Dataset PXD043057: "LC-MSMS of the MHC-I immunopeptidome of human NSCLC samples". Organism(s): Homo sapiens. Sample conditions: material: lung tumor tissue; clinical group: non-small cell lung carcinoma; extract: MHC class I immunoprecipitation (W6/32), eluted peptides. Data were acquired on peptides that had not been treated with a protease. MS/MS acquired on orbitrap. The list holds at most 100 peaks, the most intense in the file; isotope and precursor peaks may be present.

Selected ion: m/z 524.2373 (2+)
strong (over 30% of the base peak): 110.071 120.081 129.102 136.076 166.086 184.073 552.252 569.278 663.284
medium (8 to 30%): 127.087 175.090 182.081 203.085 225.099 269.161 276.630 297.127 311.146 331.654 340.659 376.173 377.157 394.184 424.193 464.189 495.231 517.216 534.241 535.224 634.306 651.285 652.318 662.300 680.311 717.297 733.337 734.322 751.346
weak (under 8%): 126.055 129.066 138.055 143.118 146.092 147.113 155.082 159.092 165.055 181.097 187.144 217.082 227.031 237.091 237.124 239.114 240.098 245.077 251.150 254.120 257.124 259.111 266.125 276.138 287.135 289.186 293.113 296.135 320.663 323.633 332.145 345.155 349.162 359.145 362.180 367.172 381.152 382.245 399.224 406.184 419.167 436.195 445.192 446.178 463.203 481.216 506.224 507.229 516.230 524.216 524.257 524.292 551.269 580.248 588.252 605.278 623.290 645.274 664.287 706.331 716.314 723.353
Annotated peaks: y1 +F 166.086 | y2 +M 297.127 | b2 +QQ 257.124 | b3 +H 394.184 | b4 +S 481.216 | b5 +A 552.252 | b5(2+) 276.630 | b6 +Q 680.311 | b6(2+) 340.659 | b7 +A 751.346 | b2-18 239.114 | b2-17 240.098 | b3-17 377.157 | b4-18 463.203 | b4-17 464.189 | b5-18 534.241 | b5-17 535.224 | b6-18 662.300 | b6-17 663.284 | b6-18(2+) 331.654 | b6-17(2+) 332.145 | b7-18 733.337 | b7-17 734.322 | b7-18(2+) 367.172 | a5 524.257 | a6 652.318 | a7 723.353 | int AM-28 175.090 | int AM 203.085 | int HS 225.099 | int QH 266.125 | int SAQ 287.135 | int HSA 296.135 | int QHSA 424.193 | immonium H 110.071 | immonium F 120.081 | b6-17 13C 664.287
Proposed peptides:
  QQHSAQAMF: high, 99%
Elemental formula: C44H66N14O14S | Theoretical neutral mass: 1046.4604 Da | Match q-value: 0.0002 | Source protein: Protein sel-1 homolog 1 (SEL1L, Q9UBV2) | Location: 660-668 | Residues the ladder does not order: none